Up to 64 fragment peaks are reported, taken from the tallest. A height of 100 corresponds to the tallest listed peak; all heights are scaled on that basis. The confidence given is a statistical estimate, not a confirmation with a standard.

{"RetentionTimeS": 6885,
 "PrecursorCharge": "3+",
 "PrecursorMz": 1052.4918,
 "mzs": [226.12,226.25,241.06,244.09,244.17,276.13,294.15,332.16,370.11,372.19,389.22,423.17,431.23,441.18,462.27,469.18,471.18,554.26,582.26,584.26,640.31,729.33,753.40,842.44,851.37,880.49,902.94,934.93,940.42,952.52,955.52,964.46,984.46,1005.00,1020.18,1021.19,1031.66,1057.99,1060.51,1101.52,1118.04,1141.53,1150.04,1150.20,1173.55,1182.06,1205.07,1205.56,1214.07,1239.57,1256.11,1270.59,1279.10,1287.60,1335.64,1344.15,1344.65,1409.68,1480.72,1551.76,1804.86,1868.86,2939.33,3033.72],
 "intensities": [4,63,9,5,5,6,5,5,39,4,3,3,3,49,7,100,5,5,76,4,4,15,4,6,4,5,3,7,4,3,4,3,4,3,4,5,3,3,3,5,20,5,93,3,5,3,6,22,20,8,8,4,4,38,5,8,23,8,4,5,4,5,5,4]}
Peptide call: C(pyrocam)PEVLFQPSFVGMEAAGIHETTYNSIM(ox)K 0.75
Neutral mass: 3154.454 Da
What each peak is: 226.12 internal QP; 241.06 b2; 276.13 internal FQ; 294.15 y2; 332.16 internal PSF; 370.11 b3; 389.22 internal LFQ; 431.23 internal PSFV; 441.18 a4; 469.18 b4; 554.26 a5; 582.26 b5; 729.33 b6; 934.93 y17++; 984.46 y18++; 1057.99 y19++; 1101.52 y20++; 1118.04 y21-CH4SO++; 1141.53 y21-NH3++; 1150.04 y21++; 1182.06 y22-CH4SO++; 1205.07 y22-H2O++; 1205.56 y22-NH3++; 1214.07 y22++; 1239.57 y10; 1270.59 b11-NH3; 1279.10 y23-NH3++; 1287.60 b11; 1335.64 y11-NH3; 1344.15 y24++; 1344.65 b12; 1409.68 y12; 1480.72 y13; 1551.76 y14; 1804.86 y17-CH4SO; 1868.86 y17

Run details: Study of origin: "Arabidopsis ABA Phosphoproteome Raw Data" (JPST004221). organism=Arabidopsis thaliana. enzyme=trypsin. Acquisition details: instrument Q Exactive, fragmentation HCD.